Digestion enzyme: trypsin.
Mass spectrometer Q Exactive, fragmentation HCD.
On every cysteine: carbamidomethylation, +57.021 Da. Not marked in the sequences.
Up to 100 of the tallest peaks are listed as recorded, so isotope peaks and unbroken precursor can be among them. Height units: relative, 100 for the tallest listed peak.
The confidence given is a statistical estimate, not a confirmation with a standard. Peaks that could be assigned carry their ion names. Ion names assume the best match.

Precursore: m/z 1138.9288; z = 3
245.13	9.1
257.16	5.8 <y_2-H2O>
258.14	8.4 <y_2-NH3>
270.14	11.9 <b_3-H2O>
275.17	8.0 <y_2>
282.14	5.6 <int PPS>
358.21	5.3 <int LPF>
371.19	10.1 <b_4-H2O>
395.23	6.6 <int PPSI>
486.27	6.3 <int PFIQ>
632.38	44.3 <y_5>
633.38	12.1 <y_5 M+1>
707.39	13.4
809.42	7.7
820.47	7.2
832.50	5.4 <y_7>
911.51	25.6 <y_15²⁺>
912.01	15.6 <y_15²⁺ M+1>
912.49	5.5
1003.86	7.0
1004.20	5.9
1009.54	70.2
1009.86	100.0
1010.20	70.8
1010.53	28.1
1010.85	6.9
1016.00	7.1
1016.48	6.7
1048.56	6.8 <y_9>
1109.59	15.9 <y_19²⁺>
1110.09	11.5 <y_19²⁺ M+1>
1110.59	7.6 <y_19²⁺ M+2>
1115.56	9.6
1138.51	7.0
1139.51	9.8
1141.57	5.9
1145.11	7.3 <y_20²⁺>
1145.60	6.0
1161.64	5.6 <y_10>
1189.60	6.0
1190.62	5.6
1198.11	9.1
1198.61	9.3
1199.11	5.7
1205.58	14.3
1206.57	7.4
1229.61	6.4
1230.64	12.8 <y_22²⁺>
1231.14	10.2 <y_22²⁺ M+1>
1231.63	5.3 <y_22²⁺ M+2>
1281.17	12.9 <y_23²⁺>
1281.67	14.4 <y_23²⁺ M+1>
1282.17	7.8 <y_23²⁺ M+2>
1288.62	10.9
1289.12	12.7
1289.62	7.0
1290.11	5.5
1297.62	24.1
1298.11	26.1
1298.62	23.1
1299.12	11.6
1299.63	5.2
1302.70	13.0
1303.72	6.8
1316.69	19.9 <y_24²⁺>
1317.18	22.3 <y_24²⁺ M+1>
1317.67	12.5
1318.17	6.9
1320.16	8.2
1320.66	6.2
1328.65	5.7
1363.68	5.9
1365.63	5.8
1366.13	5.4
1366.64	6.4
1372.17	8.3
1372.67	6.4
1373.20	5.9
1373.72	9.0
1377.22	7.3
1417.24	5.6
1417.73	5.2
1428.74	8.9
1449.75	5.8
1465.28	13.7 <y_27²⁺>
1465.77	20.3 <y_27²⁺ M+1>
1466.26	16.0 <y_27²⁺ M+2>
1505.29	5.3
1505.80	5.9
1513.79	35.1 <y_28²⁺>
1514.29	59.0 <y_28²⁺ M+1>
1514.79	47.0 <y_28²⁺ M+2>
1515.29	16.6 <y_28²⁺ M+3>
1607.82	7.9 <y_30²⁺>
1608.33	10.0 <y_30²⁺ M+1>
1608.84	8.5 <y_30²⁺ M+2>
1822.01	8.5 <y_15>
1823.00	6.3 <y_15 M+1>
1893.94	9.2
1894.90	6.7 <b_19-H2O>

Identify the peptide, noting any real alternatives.
TVSTPPSIATGNAPSPDYRVEILSESLPFIQK [near certain, 99%]

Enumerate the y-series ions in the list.
y2, y5, y7, y9, y10, y15, y19, y20, y22, y23, y24, y27, y28 and y30.